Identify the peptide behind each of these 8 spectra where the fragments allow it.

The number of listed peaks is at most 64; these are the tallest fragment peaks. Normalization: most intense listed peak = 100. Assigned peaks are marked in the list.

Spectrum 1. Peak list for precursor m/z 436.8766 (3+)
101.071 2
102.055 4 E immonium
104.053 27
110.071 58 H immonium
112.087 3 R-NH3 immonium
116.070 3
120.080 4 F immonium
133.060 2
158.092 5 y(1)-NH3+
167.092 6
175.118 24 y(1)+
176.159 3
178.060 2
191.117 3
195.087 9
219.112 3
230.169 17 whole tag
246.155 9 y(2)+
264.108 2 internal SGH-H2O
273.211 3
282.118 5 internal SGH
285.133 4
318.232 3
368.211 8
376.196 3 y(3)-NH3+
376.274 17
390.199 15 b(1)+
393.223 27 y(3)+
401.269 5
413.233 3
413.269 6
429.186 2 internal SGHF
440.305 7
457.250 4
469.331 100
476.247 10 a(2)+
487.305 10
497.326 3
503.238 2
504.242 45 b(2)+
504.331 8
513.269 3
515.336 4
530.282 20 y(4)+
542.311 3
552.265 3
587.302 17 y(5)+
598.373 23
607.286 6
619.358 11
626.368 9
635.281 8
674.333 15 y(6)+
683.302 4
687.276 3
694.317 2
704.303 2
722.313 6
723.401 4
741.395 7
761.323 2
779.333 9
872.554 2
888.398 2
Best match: [TMT6plex]-C[Carbamidomethyl]NESGHFAR selected as M+2
ID confidence: probable, 90%
Protein: RNA helicase (NEMVEDRAFT_v1g782, A7T8H9)
Protein positions: 86-94

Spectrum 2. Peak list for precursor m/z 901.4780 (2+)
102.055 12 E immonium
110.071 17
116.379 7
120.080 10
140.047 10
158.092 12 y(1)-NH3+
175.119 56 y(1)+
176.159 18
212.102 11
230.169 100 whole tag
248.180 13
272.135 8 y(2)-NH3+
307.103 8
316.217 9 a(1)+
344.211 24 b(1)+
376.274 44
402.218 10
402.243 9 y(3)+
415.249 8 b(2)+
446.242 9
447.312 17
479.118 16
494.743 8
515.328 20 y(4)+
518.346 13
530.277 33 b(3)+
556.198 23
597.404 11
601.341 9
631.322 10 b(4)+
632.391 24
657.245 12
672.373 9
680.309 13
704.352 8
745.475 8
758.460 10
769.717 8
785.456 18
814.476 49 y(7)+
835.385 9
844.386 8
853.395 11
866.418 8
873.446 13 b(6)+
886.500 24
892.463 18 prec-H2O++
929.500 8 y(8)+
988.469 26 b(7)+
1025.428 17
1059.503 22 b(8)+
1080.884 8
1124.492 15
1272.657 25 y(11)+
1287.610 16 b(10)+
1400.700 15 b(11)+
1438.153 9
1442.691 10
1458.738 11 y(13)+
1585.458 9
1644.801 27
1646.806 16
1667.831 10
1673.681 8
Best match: [TMT6plex]-NADTLEDAVEIINR
ID confidence: secure, 99%
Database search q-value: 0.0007
Protein: methylmalonate-semialdehyde dehydrogenase (CoA acylating) (NEMVEDRAFT_v1g177644, A7RGP1)
Protein positions: 423-436

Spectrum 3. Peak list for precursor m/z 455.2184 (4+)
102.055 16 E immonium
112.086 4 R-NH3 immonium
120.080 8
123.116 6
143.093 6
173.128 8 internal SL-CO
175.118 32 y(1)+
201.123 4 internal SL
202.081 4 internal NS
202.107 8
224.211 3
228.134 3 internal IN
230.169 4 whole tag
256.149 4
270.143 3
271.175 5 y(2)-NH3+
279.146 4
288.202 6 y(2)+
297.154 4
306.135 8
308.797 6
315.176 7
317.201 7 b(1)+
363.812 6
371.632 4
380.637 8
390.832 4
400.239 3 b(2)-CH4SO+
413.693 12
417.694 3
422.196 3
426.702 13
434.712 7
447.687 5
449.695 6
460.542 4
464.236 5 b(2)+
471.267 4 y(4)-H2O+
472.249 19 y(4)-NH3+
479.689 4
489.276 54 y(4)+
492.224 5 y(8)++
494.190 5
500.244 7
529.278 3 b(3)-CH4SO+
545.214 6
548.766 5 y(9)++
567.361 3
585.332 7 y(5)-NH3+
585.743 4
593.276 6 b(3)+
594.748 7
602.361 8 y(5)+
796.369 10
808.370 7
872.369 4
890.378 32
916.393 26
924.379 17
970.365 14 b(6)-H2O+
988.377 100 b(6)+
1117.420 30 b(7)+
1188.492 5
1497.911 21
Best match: [TMT6plex]-SM[Oxidation]EELDEVINSLR + a potassium ion in place of a proton (+37.956 Da) (site open)
ID confidence: probable, 90%
Protein: Uncharacterized protein (NEMVEDRAFT_v1g215413, A7SPH4)
Protein positions: 536-548

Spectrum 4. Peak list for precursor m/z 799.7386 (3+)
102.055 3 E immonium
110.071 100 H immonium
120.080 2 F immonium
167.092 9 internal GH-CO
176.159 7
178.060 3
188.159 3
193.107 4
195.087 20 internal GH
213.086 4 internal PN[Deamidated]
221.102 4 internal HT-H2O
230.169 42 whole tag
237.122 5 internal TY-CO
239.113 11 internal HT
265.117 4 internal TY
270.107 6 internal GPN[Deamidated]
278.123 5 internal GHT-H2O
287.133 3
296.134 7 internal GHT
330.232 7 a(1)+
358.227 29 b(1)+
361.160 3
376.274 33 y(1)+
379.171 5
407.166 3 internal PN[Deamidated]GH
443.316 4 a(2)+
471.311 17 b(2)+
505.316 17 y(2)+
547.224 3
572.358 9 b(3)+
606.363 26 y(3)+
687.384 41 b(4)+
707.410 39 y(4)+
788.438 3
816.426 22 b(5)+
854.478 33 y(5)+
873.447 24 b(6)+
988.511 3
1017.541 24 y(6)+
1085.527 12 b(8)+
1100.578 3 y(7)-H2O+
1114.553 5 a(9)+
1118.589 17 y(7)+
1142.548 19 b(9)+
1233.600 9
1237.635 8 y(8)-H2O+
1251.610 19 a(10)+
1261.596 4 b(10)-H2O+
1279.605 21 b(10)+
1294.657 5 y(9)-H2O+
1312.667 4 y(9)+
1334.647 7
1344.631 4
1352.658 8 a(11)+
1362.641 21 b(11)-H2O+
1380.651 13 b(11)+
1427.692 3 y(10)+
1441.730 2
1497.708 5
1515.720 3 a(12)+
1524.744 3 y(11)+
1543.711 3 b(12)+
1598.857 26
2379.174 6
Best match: [TMT6plex]-QITDEGPN[Deamidated]GHTYFTTEK[TMT6plex]
ID confidence: secure, 99%
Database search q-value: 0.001
Protein: Ig-like domain-containing protein (NEMVEDRAFT_v1g246645, A7SPS4)
Protein positions: 75-91

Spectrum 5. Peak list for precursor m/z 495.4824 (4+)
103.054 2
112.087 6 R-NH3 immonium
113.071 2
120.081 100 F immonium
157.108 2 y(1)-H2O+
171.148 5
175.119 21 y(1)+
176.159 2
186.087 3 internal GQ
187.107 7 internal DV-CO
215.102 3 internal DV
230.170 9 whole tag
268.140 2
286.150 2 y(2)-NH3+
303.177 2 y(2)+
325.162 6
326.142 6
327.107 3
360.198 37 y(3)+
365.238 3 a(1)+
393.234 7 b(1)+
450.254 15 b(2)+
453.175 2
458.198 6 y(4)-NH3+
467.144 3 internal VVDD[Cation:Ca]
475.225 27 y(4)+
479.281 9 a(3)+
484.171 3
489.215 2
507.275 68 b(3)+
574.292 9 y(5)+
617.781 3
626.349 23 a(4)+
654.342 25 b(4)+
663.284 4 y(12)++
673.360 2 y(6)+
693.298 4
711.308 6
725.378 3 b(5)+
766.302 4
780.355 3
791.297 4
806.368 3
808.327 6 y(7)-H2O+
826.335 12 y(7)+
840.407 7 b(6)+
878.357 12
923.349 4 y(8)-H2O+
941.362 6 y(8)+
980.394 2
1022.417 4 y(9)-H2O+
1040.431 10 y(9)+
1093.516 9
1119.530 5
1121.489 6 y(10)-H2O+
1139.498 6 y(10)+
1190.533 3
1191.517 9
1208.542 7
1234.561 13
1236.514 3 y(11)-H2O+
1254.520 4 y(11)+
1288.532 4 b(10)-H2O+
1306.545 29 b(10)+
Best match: [TMT6plex]-YGGFADVVDDVVDGQR, carrying a calcium ion in place of two protons (+37.947 Da) at an undetermined site
ID confidence: probable, 90%
Protein: Uncharacterized protein (NEMVEDRAFT_v1g238768, A7RJJ8)
Protein positions: 174-189

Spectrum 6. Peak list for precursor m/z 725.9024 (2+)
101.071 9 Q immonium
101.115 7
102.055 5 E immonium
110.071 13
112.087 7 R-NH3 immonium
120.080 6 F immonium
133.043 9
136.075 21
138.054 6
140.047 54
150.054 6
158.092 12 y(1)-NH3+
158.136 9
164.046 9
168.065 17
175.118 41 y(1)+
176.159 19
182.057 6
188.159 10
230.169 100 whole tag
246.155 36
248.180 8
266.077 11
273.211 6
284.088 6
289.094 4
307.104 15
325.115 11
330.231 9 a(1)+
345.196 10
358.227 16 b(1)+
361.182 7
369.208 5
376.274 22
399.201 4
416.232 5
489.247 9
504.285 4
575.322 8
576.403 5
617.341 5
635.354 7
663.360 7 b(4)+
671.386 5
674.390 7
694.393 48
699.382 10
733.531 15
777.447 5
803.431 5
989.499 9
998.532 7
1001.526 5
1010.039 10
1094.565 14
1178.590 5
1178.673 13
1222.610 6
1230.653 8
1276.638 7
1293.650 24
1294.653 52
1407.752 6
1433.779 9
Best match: [TMT6plex]-QTGFLSGEQVR
ID confidence: outside chance, 25%

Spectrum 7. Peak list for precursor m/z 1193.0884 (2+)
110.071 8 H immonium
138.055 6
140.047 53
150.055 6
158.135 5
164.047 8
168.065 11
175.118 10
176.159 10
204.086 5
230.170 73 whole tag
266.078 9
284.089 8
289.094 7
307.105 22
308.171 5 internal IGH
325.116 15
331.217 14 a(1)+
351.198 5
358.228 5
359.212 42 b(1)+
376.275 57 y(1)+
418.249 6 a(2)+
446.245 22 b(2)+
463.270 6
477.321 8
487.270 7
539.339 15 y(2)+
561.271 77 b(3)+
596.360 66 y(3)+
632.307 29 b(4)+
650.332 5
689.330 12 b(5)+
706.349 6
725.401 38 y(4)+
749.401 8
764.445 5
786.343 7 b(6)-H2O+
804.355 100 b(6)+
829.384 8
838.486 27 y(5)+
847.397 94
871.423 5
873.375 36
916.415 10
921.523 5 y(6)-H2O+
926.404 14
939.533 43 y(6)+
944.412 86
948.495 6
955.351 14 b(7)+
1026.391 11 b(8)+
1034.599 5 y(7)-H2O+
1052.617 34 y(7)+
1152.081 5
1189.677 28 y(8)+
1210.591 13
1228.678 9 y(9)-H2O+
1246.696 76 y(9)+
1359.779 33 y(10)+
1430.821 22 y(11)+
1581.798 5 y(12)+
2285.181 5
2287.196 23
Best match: [TMT6plex]-ESDAGDC[Trioxidation]AIGHLTLEGYK[TMT6plex]
ID confidence: probable, 90%
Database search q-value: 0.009
Protein: Acid phosphatase (NEMVEDRAFT_v1g239170, A7RLP2)
Protein positions: 107-124

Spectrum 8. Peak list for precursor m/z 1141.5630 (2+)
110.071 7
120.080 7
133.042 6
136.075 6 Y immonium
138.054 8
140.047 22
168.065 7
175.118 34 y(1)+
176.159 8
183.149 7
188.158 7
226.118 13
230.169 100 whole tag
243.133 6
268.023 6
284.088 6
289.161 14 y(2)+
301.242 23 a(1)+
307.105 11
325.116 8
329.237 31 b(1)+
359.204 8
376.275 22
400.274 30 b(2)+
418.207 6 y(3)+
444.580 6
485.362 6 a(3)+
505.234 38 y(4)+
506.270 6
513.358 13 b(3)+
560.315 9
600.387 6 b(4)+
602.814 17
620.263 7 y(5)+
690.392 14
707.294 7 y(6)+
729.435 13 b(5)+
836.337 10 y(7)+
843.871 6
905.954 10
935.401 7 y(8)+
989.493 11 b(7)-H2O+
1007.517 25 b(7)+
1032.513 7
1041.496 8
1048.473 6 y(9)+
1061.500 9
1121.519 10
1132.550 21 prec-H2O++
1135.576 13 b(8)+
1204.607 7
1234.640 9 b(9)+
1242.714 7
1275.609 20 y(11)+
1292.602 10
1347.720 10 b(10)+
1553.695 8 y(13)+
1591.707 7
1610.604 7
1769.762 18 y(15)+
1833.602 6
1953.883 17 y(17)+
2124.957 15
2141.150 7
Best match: [TMT6plex]-VALSEYDQVLVESDSENR
ID confidence: probable, 90%
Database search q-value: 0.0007
Protein: Guanine nucleotide-binding protein subunit alpha (NEMVEDRAFT_v1g242737, A7S470)
Protein positions: 224-241

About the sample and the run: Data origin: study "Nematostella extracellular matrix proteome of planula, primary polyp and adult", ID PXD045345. The material is from Nematostella vectensis. Enzymatic digestion was performed using trypsin. Acquired on Q Exactive.